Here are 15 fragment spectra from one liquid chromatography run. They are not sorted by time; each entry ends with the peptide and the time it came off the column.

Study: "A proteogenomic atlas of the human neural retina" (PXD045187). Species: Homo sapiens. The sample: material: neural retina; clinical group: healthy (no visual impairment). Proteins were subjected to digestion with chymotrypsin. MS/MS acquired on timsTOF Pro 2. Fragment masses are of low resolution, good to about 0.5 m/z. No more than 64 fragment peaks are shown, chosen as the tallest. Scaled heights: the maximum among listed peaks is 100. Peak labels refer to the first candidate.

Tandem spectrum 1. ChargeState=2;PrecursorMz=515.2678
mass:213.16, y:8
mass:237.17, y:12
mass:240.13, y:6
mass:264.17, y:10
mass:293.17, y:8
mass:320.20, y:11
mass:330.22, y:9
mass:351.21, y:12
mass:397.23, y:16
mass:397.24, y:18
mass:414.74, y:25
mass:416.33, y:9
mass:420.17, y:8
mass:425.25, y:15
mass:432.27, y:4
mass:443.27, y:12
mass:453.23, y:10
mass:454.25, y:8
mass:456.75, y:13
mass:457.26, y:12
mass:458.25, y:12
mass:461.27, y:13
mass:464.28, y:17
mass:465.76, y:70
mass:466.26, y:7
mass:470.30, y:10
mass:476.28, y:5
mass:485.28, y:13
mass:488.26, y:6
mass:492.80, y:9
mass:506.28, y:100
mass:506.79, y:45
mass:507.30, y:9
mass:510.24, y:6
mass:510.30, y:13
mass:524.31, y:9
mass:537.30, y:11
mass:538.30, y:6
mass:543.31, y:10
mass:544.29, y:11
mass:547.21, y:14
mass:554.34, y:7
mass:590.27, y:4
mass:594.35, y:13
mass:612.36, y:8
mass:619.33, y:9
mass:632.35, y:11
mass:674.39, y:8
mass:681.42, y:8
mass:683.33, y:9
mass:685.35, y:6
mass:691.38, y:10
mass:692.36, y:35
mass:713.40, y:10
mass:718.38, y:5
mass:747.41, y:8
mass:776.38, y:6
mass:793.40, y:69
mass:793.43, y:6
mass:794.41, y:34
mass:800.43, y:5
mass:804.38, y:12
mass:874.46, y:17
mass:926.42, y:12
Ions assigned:
213.16	y2 +GH
692.36	y7
793.40	y8 +T
465.76	y9²⁺ +H
237.17	b2 +VH
425.25	b4 +TS
524.31	b5 +V
718.38	b7 +HG
874.46	b9 +VG
351.21	y4-H2O
488.26	y5-H2O
674.39	y7-H2O
320.20	b3-H2O
800.43	b8-NH3
397.23	a4 or y8²⁺
Ranked matches:
- VHTSVHGVGH	90%
Recorded at 6.6 min

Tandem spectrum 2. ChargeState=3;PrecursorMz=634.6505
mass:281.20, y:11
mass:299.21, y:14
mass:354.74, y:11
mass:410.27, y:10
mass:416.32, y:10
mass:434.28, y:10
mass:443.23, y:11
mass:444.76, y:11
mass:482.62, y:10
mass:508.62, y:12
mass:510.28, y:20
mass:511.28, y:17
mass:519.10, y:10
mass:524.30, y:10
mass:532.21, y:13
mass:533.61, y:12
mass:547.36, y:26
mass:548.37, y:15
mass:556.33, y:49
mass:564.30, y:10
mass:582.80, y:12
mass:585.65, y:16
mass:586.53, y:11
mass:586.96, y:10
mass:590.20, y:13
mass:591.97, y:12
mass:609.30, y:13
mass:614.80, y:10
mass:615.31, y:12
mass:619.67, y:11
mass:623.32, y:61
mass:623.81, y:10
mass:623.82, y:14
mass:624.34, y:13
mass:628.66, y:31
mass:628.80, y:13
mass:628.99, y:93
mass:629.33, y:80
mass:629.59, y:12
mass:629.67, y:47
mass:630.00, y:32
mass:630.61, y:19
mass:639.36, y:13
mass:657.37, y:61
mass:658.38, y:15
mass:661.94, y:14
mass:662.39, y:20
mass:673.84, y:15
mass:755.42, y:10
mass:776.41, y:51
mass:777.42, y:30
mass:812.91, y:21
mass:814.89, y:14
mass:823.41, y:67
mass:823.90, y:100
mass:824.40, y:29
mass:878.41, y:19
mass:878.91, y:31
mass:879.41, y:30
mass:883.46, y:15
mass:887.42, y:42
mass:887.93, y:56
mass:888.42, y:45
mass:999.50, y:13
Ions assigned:
434.28	y3 +RKM
547.36	y4 +L
662.39	y5 +D
776.41	y6 +N
510.28	y8²⁺ +DQ
623.32	y10²⁺ +PE
673.84	y11²⁺ +T
823.41	y14²⁺ +GIE
887.42	y15²⁺ +Q
556.33	b5
657.37	b6 +T
883.46	b8 +PE
812.91	b14²⁺
410.27	b4-NH3
639.36	b6-H2O
628.99	p-H2O³⁺
658.38	b6 13C
777.42	y6 13C
Ranked matches:
- KQGIETPEDQNDLRKM	99%
Recorded at 15.3 min

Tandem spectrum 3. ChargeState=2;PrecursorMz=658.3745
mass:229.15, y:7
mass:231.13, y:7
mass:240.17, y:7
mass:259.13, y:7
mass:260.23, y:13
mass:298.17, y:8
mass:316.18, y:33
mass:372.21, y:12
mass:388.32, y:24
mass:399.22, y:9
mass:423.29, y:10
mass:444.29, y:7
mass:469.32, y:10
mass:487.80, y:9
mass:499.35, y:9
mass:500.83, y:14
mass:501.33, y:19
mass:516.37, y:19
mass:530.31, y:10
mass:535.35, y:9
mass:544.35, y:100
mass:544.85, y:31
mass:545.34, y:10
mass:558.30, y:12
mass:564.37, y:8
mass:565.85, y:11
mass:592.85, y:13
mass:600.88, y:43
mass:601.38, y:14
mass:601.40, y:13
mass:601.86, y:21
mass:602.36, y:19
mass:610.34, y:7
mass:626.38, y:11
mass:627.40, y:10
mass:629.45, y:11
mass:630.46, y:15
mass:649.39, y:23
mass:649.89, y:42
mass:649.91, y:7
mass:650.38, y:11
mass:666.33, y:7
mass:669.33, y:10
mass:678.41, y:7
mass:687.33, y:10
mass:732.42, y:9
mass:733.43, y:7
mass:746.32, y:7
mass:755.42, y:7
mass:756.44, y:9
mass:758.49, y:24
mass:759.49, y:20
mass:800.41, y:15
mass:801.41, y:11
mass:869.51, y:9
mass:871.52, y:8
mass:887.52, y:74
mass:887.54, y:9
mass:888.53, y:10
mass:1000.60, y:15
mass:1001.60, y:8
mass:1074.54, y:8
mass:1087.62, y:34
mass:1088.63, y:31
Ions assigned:
260.23	y2 +KL
388.32	y3 +K
516.37	y4 +Q
629.45	y5 +I
758.49	y6 +E
887.52	y7 +E
444.29	y7²⁺
1000.60	y8 +L
500.83	y8²⁺
1087.62	y9 +S
544.35	y9²⁺
600.88	y10²⁺ +L
229.15	b2 +DL
316.18	b3 +S
558.30	b5 +LE
687.33	b6 +E
800.41	b7 +I
499.35	y4-NH3
869.51	y7-H2O
298.17	b3-H2O
669.33	b6-H2O
530.31	a5
649.39	p-H2O²⁺
1001.60	y8 13C
Ranked matches:
- DLSLEEIQKKL	99%
Recorded at 30.5 min

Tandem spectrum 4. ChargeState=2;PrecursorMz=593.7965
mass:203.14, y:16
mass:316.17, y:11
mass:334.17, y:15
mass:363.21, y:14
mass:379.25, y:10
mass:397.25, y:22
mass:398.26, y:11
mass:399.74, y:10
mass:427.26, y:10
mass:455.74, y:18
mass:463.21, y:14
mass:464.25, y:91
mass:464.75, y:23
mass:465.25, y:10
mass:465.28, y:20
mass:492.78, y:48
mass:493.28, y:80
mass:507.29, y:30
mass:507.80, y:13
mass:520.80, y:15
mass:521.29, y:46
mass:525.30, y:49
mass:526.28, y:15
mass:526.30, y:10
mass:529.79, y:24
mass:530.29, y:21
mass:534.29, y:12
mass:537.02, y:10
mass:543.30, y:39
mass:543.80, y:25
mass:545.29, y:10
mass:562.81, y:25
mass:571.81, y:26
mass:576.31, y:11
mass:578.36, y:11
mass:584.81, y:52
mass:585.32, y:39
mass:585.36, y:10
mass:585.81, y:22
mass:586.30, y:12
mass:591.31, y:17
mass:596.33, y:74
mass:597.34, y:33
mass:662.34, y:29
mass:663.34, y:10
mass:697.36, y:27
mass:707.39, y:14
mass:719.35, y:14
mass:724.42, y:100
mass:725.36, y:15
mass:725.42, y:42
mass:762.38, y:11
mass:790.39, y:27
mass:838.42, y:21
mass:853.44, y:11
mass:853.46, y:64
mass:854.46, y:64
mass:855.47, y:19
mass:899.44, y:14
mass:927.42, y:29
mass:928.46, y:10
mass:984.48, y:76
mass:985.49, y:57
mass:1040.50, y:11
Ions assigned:
397.25	y3 +HLQ
525.30	y5 +GA
596.33	y6 +A
724.42	y7 +K
853.46	y8 +E
427.26	y8²⁺
984.48	y9 +M
492.78	y9²⁺
543.30	y10²⁺ +T
203.14	b2 +TT
334.17	b3 +M
463.21	b4 +E
591.31	b5 +K
662.34	b6 +A
719.35	b7 +G
790.39	b8 +A
927.42	b9 +H
464.25	b9²⁺
1040.50	b10 +L
379.25	y3-H2O
707.39	y7-NH3
316.17	b3-H2O
762.38	a8
899.44	a9
584.81	p-H2O²⁺
526.28	y5 13C
597.34	y6 13C
663.34	b6 13C
725.36	y7 13C
928.46	b9 13C
985.49	y9 13C
Ranked matches:
- TTMEKAGAHLQ	99%
Recorded at 9.4 min

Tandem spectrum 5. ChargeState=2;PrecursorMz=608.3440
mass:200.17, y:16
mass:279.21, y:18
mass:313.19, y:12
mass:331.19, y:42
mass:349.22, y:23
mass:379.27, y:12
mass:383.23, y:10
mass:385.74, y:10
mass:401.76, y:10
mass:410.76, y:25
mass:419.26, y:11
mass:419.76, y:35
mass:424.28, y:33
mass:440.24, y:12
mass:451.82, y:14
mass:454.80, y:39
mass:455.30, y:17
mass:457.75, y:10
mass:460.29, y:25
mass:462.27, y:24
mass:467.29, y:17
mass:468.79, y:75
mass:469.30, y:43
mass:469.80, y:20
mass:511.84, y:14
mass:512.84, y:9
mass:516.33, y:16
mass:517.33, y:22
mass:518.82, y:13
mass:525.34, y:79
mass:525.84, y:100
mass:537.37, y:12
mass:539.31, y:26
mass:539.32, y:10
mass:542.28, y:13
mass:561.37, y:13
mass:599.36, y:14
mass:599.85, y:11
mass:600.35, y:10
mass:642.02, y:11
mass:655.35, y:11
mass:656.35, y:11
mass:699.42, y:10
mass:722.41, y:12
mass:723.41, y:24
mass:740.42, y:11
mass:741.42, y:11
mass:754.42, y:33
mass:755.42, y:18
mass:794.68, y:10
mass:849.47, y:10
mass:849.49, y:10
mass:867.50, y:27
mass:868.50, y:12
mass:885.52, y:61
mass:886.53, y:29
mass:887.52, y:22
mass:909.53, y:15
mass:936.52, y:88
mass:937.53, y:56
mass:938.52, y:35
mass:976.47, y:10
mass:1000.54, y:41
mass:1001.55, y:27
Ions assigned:
349.22	y3 +AKM
462.27	y4 +I
561.37	y5 +V
885.52	y8 +PNI
1000.54	y9 +D
331.19	b3 +SKD
542.28	b5 +PN
655.35	b6 +I
754.42	b7 +V
867.50	b8 +I
313.19	b3-H2O
849.47	b8-H2O
599.36	p-H2O²⁺
755.42	b7 13C
886.53	y8 13C
1001.55	y9 13C
Ranked matches:
- SKDPNIVIAKM	99%
Recorded at 20.6 min

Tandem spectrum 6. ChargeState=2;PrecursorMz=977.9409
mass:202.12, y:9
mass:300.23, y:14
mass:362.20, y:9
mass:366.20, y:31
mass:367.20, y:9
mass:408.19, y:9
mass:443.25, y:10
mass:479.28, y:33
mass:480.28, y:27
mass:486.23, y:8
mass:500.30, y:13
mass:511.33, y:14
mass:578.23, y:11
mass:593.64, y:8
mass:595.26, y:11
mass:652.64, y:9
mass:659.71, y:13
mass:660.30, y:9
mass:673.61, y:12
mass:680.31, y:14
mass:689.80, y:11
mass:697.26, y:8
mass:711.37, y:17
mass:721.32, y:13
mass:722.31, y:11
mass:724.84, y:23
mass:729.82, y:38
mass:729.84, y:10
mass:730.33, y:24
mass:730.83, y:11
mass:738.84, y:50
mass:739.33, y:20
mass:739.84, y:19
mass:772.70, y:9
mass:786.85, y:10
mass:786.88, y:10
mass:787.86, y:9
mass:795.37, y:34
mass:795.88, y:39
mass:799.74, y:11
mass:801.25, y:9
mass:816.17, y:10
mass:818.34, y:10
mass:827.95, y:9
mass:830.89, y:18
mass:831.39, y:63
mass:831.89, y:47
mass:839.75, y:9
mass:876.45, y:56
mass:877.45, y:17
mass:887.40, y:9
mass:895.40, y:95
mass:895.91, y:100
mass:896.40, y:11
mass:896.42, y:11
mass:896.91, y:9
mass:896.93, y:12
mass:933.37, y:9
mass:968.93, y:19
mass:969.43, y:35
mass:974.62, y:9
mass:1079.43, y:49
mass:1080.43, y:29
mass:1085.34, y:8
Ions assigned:
366.20	y3 +AEF
479.28	y4 +I
578.23	y5 +V
876.45	y8 +PNS
202.12	b2 +SN
818.34	b7
1079.43	b10 +GGF
738.84	b14²⁺
795.37	b15²⁺ +I
895.40	b17²⁺ +AE
801.25	b7-NH3
968.93	p-H2O²⁺
367.20	y3 13C
1080.43	b10 13C
Ranked matches:
- SNEERSDGGFPNSVIAEF	99%
Recorded at 36.0 min

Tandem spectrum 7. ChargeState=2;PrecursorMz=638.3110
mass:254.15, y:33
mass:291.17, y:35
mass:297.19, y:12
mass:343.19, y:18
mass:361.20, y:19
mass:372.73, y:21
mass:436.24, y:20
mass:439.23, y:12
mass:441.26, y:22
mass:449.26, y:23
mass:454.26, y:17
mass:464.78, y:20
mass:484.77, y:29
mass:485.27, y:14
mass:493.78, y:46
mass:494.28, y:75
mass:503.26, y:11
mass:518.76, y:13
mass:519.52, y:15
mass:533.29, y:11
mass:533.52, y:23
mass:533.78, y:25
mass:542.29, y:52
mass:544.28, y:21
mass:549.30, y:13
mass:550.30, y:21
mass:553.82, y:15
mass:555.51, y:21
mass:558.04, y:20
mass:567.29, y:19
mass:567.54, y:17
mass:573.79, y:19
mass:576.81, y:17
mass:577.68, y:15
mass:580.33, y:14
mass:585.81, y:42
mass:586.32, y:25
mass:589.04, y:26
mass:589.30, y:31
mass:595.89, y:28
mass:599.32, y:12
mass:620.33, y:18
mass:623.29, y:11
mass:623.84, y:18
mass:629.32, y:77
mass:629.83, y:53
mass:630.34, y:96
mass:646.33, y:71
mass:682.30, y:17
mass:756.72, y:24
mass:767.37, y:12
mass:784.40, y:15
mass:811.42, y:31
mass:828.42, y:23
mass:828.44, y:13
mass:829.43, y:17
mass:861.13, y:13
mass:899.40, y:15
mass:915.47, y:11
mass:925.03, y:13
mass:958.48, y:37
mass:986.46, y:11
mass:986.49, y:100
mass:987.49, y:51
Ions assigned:
361.20	y4
549.30	y6 +TS
646.33	y7 +P
630.34	b5
828.42	b7 +PT
915.47	b8 +S
986.49	b9 +A
493.78	b9²⁺
542.29	b10²⁺ +P
343.19	y4-H2O
485.27	b4-NH3
811.42	b7-NH3
585.81	b11²⁺ or y11-H2O²⁺
629.32	p-H2O²⁺
987.49	b9 13C
Ranked matches:
- SREEKPTSAPSS	99%
Recorded at 5.9 min

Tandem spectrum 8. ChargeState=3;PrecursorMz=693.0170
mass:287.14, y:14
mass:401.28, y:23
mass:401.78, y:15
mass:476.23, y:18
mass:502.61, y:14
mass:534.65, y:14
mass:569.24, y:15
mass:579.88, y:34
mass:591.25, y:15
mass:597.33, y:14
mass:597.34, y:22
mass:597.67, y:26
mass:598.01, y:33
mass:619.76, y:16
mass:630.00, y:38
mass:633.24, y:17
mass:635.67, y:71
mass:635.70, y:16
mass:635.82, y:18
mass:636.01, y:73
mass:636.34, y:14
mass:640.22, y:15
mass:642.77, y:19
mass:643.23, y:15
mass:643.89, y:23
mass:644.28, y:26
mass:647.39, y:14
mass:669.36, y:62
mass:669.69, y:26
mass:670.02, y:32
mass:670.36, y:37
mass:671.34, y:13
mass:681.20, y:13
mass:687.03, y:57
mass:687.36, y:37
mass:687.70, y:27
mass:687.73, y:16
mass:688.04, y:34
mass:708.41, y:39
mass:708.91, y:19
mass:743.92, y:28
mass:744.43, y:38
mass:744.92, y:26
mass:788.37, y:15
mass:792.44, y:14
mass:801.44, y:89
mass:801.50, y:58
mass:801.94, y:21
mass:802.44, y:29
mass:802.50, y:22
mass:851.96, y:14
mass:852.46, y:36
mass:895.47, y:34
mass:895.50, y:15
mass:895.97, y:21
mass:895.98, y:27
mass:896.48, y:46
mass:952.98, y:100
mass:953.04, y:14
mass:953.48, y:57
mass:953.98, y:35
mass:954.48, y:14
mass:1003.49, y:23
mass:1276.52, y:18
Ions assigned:
801.50	y7
401.28	y7²⁺
643.89	y11²⁺
708.41	y12²⁺ +E
743.92	y13²⁺ +A
851.96	y15²⁺ +TD
895.47	y16²⁺ +S
952.98	y17²⁺ +D
636.01	y17³⁺
1003.49	y18²⁺ +T
669.36	y18³⁺
476.23	b5
591.25	b6 +D
1276.52	b12
Ranked matches:
- ATDSTDAEEDKIPKKSSVR	99%
Recorded at 9.4 min

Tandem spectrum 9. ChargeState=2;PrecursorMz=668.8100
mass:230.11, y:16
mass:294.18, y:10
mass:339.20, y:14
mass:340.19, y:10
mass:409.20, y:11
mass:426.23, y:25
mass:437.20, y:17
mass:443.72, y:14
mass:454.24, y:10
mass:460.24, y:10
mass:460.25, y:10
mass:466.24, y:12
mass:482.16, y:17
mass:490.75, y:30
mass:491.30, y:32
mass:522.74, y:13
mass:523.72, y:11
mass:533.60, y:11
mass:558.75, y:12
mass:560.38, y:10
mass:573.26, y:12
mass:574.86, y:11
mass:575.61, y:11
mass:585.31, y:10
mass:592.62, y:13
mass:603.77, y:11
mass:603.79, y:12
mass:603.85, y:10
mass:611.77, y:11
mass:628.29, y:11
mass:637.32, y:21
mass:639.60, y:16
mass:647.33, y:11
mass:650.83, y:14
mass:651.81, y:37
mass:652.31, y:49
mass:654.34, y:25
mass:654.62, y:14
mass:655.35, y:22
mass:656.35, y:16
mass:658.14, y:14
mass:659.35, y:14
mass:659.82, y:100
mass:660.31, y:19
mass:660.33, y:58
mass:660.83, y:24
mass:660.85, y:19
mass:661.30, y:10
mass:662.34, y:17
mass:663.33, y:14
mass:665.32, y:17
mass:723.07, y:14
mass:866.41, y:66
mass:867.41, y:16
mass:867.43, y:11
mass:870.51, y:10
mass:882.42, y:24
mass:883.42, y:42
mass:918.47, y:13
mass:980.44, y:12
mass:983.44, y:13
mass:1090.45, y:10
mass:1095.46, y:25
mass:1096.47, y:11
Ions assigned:
491.30	y4
654.34	y5 +Y
866.41	y7 +PD
980.44	y8 +N
490.75	y8²⁺
1095.46	y9 +D
637.32	y5-NH3
339.20	b3-H2O
454.24	b4-NH3
665.32	b6-H2O
659.82	p-H2O²⁺
867.41	y7 13C
1096.47	y9 13C
Ranked matches:
- QIDNPDYKGTW	99%
Recorded at 21.7 min

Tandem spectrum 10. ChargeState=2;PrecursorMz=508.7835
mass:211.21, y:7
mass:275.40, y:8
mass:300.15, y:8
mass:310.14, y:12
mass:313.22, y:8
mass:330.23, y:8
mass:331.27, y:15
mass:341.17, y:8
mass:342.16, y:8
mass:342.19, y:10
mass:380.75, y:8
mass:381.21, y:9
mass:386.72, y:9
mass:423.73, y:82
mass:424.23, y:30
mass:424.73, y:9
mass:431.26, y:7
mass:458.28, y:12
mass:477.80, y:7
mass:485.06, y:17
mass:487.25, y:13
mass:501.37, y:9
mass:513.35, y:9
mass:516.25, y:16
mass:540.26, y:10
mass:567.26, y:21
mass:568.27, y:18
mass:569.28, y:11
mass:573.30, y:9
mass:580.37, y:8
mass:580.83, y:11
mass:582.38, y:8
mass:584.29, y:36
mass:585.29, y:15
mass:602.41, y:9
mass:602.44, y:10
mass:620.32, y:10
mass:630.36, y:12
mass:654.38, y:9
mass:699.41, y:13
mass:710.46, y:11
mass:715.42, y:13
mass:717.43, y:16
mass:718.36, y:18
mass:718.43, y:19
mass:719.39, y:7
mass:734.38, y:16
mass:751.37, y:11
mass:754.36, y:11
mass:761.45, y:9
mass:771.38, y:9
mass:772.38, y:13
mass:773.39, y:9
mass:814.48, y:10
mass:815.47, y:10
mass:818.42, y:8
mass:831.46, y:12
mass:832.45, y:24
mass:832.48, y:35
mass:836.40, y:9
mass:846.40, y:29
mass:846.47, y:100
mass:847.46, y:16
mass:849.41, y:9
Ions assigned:
331.27	y3 +AKL
501.37	y5 +VA
602.44	y6 +T
717.43	y7 +D
846.47	y8 +E
423.73	y8²⁺
300.15	b3 +AVE
516.25	b5 +DT
313.22	y3-H2O
699.41	y7-H2O
847.46	y8 13C
Ranked matches:
- AVEDTVAAKL	99%
Recorded at 21.6 min

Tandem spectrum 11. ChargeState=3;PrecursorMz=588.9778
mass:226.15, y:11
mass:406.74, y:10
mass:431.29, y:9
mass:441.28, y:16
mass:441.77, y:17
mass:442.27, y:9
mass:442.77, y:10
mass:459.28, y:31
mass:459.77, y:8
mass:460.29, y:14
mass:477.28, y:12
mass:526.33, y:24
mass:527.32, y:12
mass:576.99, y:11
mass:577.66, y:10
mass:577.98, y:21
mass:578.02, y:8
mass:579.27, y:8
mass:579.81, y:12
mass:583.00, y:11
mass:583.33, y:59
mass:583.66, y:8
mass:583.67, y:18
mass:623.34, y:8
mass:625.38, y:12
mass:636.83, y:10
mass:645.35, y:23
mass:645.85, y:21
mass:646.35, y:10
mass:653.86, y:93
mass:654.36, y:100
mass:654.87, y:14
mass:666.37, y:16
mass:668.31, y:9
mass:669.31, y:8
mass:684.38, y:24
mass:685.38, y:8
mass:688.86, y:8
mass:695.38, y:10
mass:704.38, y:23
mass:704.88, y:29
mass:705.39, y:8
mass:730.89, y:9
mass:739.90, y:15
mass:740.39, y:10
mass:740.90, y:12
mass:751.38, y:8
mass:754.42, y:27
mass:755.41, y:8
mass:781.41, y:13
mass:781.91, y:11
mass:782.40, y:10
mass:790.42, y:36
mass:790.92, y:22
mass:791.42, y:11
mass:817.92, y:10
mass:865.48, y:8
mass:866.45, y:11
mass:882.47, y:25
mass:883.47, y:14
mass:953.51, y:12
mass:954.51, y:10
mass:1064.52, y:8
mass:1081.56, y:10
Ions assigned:
526.33	y4
625.38	y5 +V
754.42	y6 +E
882.47	y7 +Q
953.51	y8 +A
477.28	y8²⁺
1081.56	y9 +Q
653.86	y11²⁺ +PQ
704.38	y12²⁺ +T
739.90	y13²⁺ +A
790.42	y14²⁺ +T
459.28	b5
684.38	b7 +PQ
406.74	b8²⁺ +Q
688.86	b13²⁺
441.28	b5-H2O
666.37	b7-H2O
431.29	a5
865.48	y7-NH3 or b9-H2O
583.33	p-H2O³⁺
685.38	b7 13C
755.41	y6 13C
Ranked matches:
- GKTATPQQAQEVHEKL	99%
Recorded at 11.6 min

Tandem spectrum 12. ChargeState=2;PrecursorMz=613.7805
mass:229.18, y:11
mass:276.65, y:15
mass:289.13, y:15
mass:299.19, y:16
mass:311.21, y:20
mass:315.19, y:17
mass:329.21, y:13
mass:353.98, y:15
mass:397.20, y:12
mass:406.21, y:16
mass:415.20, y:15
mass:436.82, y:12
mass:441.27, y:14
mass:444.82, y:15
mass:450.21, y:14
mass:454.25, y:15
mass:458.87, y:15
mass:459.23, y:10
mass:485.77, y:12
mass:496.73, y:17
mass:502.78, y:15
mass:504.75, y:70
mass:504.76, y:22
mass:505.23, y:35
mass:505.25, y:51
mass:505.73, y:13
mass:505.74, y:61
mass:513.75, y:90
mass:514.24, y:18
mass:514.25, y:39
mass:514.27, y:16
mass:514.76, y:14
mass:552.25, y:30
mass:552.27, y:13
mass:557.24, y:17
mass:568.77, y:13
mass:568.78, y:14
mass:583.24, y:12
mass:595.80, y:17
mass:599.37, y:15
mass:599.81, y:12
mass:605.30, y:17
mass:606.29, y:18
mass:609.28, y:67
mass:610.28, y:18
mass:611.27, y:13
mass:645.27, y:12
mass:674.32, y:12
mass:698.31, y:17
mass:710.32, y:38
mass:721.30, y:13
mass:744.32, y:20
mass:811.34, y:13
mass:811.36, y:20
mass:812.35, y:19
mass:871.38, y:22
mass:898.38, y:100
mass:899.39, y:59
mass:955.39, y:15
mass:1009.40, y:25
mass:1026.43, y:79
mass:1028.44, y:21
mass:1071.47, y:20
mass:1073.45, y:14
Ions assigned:
415.20	y3 +C(cam)VH
552.25	y4 +H
609.28	y5 +G
710.32	y6 +T
811.36	y7 +T
406.21	y7²⁺
898.38	y8 +S
1026.43	y9 +Q
513.75	y9²⁺
329.21	b3 +TVQ
1071.47	b10
397.20	y3-H2O
1009.40	y9-NH3
311.21	b3-H2O
955.39	b9-NH3
610.28	y5 13C
899.39	y8 13C
Ranked matches:
- TVQSTTGHC(cam)VH	99%
Recorded at 6.3 min

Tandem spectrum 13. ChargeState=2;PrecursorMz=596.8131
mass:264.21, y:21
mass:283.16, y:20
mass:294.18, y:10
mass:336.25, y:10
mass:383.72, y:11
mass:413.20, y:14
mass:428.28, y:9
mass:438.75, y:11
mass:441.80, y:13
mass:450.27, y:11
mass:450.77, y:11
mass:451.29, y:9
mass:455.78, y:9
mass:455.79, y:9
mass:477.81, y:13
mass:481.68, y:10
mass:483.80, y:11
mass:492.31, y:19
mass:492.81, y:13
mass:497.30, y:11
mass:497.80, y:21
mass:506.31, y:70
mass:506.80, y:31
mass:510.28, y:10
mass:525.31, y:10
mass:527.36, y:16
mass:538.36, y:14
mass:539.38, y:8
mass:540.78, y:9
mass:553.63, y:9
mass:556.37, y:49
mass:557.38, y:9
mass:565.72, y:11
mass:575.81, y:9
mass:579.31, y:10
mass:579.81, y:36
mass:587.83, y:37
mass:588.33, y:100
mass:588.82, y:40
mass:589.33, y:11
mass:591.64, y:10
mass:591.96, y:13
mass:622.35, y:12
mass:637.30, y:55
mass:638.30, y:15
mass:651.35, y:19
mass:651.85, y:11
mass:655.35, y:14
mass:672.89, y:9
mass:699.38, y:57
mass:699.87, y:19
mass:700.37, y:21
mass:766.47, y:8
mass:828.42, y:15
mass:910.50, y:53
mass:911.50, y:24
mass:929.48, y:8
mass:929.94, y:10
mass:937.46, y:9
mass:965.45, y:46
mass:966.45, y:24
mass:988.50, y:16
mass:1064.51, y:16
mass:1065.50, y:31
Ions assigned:
283.16	y2 +TY
637.30	y5 +PQE
965.45	y8 +EKA
1064.51	y9 +V
556.37	b5
910.50	b8 +PQE
506.31	b9²⁺ +T
538.36	b5-H2O
587.83	p-H2O²⁺
557.38	b5 13C
638.30	y5 13C
911.50	b8 13C
966.45	y8 13C
Ranked matches:
- KVEKAPQETY	99%
Recorded at 8.8 min

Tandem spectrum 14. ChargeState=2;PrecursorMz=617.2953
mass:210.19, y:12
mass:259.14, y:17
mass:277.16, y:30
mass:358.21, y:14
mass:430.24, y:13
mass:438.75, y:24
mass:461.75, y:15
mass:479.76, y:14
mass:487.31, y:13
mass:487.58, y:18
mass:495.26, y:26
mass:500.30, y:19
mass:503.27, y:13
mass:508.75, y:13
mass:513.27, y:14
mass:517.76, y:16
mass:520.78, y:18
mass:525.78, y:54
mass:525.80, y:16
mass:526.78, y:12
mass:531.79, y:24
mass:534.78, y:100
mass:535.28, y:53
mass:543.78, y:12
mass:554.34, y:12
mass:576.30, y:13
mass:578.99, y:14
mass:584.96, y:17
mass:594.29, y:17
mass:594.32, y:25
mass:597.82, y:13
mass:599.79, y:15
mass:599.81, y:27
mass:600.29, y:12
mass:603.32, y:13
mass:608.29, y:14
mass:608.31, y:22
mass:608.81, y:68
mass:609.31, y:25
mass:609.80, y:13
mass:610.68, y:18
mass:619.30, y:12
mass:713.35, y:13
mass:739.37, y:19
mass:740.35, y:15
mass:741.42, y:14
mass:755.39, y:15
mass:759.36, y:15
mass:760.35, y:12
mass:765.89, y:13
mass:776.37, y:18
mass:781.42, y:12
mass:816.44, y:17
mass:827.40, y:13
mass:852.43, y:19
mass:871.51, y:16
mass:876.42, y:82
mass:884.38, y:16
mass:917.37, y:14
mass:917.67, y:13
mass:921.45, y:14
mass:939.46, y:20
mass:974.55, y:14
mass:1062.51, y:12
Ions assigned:
739.37	y6
876.42	y7 +H
438.75	y7²⁺
1062.51	y9 +SV
531.79	y9²⁺
259.14	b3 +GNS
358.21	b4 +V
495.26	b5 +H
852.43	b8 +QKT
939.46	b9 +S
534.78	b10²⁺ +E
277.16	y2-H2O
594.32	y5-NH3
921.45	b9-H2O
525.78	b10-H2O²⁺
608.31	p-H2O²⁺
Ranked matches:
- GNSVHQKTSEF	99%
Recorded at 8.8 min

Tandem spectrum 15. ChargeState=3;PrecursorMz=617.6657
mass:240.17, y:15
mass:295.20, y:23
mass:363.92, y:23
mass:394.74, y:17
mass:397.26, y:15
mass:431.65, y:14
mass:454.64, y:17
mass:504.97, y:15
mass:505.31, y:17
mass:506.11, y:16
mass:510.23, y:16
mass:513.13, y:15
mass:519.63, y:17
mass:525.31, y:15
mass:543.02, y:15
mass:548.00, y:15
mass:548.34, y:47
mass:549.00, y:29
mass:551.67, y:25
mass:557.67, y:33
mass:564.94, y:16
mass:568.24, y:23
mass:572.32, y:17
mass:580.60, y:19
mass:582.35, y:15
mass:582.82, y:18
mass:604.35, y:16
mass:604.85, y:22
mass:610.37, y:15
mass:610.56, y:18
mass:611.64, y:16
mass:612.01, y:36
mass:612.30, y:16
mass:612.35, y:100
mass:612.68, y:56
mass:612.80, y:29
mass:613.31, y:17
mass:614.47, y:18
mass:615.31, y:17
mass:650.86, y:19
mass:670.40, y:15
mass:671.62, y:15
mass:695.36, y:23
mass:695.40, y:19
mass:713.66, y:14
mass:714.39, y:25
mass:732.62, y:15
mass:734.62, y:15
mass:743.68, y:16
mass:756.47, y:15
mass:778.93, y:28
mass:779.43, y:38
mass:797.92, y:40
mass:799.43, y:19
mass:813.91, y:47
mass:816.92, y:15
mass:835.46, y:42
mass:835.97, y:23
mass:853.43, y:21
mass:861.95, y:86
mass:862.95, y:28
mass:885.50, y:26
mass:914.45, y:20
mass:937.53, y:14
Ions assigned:
295.20	y2 +LY
937.53	y8
604.85	y11²⁺ +AAE
797.92	y15²⁺
861.95	y16²⁺ +Q
714.39	b7
914.45	b9 +AE
572.32	b11²⁺ +KT
778.93	b15²⁺
835.46	b16²⁺ +L
557.67	b16³⁺
240.17	b2-NH3
612.01	p-H2O³⁺
Ranked matches:
- KQGVTEAAEKTKEGVLY	99%
Recorded at 15.6 min